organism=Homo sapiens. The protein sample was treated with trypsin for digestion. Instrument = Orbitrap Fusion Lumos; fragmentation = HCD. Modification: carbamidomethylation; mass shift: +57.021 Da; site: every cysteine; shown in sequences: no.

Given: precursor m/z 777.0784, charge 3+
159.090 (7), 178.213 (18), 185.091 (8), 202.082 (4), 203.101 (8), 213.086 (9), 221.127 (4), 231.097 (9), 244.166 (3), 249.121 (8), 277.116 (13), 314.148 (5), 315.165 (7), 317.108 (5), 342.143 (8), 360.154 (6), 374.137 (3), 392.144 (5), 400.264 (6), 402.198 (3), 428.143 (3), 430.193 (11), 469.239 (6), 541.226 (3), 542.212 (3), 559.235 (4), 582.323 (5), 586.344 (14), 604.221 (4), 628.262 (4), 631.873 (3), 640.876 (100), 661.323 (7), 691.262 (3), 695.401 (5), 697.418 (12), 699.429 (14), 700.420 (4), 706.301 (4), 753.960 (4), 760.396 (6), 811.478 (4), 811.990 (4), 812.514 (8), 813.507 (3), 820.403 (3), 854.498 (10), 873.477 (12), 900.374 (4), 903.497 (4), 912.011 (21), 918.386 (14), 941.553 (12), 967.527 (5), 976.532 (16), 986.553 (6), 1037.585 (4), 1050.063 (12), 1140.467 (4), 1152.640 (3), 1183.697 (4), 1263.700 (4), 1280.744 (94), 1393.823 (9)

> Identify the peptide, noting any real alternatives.
  ETFEDSNLIPK(gg)EILWRPK	confident, 99%

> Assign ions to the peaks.
244.166 y2, 400.264 y3, 586.344 y4, 699.429 y5, 812.514 y6, 941.553 y7, 1183.697 y8, 1280.744 y9, 640.876 y9 2+, 1393.823 y10, 697.418 y10 2+, 753.960 y11 2+, 854.498 y13 2+, 912.011 y14 2+, 976.532 y15 2+, 1050.063 y16 2+, 231.097 b2, 631.873 y9-H2O 2+, 903.497 y14-NH3 2+, 967.527 y15-H2O 2+, 213.086 b2-H2O, 360.154 b3-H2O, 604.221 b5-H2O, 691.262 b6-H2O, 918.386 b8-H2O, 203.101 a2, 202.082 internal SN, 221.127 internal TF-CO, 249.121 internal TF, 277.116 internal FE, 315.165 internal SNL, 317.108 internal DSN, 374.137 internal FED-H2O, 392.144 internal FED, 430.193 internal DSNL, 469.239 internal PK(gg)E, 582.323 internal IPK(gg)E, 159.090 imm(W)